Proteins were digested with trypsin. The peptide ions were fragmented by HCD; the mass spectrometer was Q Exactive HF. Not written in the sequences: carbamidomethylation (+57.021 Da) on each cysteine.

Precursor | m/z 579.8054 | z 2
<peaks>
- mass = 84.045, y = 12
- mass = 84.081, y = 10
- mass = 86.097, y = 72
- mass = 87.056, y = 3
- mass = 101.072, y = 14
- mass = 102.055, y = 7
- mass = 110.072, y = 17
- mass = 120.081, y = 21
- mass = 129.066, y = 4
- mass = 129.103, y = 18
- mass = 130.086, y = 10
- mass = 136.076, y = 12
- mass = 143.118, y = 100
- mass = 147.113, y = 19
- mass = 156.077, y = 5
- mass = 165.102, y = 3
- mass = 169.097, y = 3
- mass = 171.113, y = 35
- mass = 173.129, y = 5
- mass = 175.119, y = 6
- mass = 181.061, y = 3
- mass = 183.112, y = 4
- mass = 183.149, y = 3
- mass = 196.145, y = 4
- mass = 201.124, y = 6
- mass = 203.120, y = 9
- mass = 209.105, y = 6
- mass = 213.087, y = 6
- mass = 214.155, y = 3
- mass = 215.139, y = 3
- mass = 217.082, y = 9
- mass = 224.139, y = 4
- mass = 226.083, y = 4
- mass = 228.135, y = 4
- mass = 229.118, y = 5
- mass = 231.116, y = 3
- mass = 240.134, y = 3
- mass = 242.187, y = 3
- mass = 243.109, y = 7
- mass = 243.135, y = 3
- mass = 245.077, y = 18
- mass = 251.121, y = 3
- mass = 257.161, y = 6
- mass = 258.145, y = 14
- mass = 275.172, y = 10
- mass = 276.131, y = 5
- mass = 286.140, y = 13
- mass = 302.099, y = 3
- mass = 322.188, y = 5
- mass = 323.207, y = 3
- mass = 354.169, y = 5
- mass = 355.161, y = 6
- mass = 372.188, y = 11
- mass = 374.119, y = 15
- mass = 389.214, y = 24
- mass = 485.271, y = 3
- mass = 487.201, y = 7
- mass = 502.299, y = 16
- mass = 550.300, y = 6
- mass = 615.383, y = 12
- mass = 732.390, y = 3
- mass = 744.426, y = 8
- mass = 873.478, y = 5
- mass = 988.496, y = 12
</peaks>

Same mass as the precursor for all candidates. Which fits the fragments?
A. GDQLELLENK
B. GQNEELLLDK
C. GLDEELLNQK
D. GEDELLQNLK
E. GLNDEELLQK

Choice C (GLDEELLNQK).

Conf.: near certain
Ions assigned: [(84.045, "imm(E-H2O)"), (84.081, "imm(K-NH3)"), (86.097, "imm(L/I)"), (87.056, "imm(N)"), (101.072, "imm(Q)"), (102.055, "imm(E)"), (129.103, "y1-H2O"), (130.086, "y1-NH3"), (143.118, "a2"), (147.113, "y1"), (171.113, "b2"), (201.124, "int. LD-CO"), (215.139, "int. EL-CO"), (217.082, "int. DE-CO"), (228.135, "int. LN"), (229.118, "int. LD"), (243.109, "int. NQ"), (243.135, "int. EL"), (245.077, "int. DE"), (257.161, "y2-H2O"), (258.145, "a3"), (275.172, "y2"), (286.140, "b3"), (372.188, "y3-NH3"), (374.119, "int. DEE"), (389.214, "y3"), (485.271, "y4-NH3"), (487.201, "int. LDEE"), (502.299, "y4"), (615.383, "y5"), (744.426, "y6"), (988.496, "y8")]